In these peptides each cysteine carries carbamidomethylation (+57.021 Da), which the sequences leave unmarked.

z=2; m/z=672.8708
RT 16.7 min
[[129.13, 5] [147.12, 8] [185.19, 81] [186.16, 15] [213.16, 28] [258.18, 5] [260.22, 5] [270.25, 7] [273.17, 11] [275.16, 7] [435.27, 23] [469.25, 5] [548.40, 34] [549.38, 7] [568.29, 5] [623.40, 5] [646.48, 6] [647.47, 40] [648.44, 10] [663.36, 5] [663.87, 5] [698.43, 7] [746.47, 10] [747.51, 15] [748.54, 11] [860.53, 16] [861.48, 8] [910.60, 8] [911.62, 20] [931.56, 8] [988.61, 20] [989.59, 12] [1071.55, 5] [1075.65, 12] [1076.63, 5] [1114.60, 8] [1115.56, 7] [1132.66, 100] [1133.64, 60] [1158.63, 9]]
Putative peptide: VIGSGANVVLCQK (confident)
Modifications: only the fixed ones
Molecular formula: C57H101N17O18S
Calculated mass: 1343.7231 Da
Precursor mass error: +2.9 ppm
Protein: Thermosome (Nmar_1792, A9A3Y8)
Location: 287-299
Organism: Nitrosopumilus maritimus
Peak labels: [(129.13, "y(1)-18"), (147.12, "y(1)"), (185.19, "a(2)"), (213.16, "b(2)"), (258.18, "y(2)-17"), (270.25, "b(3)"), (275.16, "y(2)"), (435.27, "y(3)"), (548.40, "y(4)"), (549.38, "y(4) iso1"), (623.40, "y(12)^2+"), (647.47, "y(5)"), (648.44, "y(5) iso1"), (663.87, "prec-18^2+"), (698.43, "b(8)"), (746.47, "y(6)"), (860.53, "y(7)"), (861.48, "y(7) iso1"), (910.60, "b(10)"), (931.56, "y(8)"), (988.61, "y(9)"), (989.59, "y(9) iso1"), (1075.65, "y(10)"), (1076.63, "y(10) iso1"), (1114.60, "y(11)-18"), (1132.66, "y(11)"), (1133.64, "y(11) iso1")]

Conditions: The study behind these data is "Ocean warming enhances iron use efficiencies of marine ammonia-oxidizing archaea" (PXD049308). Material from Nitrosopumilus maritimus SCM1 was analysed. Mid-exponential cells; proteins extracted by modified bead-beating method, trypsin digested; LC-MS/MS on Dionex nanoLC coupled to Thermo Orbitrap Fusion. Recorded for this sample: strain: SCM1; material: whole cells; medium: trace metal clean medium with 1 mM ammonia. The digest was prepared with trypsin. For these measurements the instrument was Orbitrap Fusion. Fragment tolerance: 0.5 m/z.